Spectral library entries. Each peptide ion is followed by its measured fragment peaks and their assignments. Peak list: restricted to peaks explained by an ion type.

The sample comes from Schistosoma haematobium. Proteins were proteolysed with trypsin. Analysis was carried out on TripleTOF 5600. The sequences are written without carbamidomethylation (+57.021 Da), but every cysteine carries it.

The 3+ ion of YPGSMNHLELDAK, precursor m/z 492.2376
110.072	4	immonium H
130.086	3	y1-NH3
136.075	25	immonium Y
147.112	6	y1
155.083	2	int. PG
200.140	2	y2-H2O
201.122	1	y2-NH3
218.150	31	y2
229.117	1	int. LD
233.128	6	a2
242.115	2	int. PGS
243.135	3	int. LE
251.150	2	int. HL
252.107	2	int. NH
261.124	5	b2
333.175	4	y3
362.185	1	int. HLE-H2O
380.195	1	int. HLE
413.233	1	y7++
446.261	5	y4
487.198	2	int. PGSMN
557.300	2	y5-H2O
575.305	9	y5
624.253	10	int. PGSMNH
647.323	3	y12-H2O++
650.262	1	b6
688.387	10	y6
787.321	2	b7
825.450	4	y7
900.408	2	b8
939.490	1	y8
1029.450	2	b9
1070.527	2	y9
1142.537	1	b10
1157.570	5	y10
1196.579	4	y11-H2O
1214.587	37	y11
1240.539	1	b11-NH3
1257.563	21	b11
1294.606	2	y12-NH3
1311.640	72	y12
1474.704	100	p
Probability: 99%